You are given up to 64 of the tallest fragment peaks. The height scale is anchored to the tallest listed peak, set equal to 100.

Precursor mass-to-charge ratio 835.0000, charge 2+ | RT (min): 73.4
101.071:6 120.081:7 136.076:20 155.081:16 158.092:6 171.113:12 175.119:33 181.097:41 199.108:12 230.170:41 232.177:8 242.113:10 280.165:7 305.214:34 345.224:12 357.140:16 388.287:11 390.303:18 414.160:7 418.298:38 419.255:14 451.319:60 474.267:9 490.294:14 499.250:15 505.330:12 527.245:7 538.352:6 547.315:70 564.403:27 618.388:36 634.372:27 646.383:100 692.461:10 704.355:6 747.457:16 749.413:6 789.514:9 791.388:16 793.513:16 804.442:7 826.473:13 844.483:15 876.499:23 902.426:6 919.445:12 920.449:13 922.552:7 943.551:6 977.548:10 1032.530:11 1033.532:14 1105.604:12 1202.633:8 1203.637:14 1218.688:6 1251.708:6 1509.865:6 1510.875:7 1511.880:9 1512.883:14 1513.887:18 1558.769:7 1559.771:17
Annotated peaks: [(451.319, "y1"), (564.403, "y2"), (692.461, "y3"), (793.513, "y4"), (922.552, "y5"), (1251.708, "y8"), (418.298, "b1"), (505.330, "b2"), (634.372, "b3"), (747.457, "b4"), (876.499, "b5"), (977.548, "b6"), (1105.604, "b7"), (1218.688, "b8"), (390.303, "a1"), (101.071, "imm Q"), (305.214, "intact tag")]
Proposed sequence: (tmtpro)-LSELETQLK(tmtpro)
Chance of being right: 90%
Molecular formula: C62[13C]14H131N13[15N]4O23 | Calculated mass: 1667.9955 Da | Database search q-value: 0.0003

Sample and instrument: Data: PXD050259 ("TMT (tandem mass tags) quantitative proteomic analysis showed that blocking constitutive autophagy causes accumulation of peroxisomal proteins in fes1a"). Sampled organism(s): Arabidopsis thaliana. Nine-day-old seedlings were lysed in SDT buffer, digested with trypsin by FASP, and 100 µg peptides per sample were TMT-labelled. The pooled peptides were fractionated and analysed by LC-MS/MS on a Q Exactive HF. Experimental condition: material: seedlings; medium: MS solid medium. Proteolytic enzyme: trypsin. Instrument: Q Exactive HF, HCD.